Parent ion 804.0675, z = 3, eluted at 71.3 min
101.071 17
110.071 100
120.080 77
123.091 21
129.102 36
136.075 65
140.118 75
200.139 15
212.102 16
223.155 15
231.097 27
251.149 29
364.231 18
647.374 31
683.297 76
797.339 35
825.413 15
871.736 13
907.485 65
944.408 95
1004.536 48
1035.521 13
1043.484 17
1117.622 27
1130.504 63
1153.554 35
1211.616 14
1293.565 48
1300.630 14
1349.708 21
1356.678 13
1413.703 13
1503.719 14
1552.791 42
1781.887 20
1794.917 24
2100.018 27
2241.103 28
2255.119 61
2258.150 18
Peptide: IEKYIPYPLYSVFNPSDHDL (prob. 0.90)
PTMs: none
Molecular formula: C115H164N24O33
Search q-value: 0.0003
Order taken from the database: I1-I5, P6-Y7, P15-L20
Peak assignments:
y6	683.297
y7 +N	797.339
y8 +F	944.408
y9 +V	1043.484
y10 +S	1130.504
y11 +Y	1293.565
y13 +PL	1503.719
b5	647.374
b7 +PY	907.485
b8 +P	1004.536
b9 +L	1117.622
b11-H2O	1349.708
internal-NP	212.102
imm(H)	110.071
imm(F)	120.080
imm(Y)	136.075

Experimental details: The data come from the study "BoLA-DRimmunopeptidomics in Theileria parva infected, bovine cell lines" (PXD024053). Sample organism: Bos taurus. Data were acquired on peptides that had not been treated with a protease.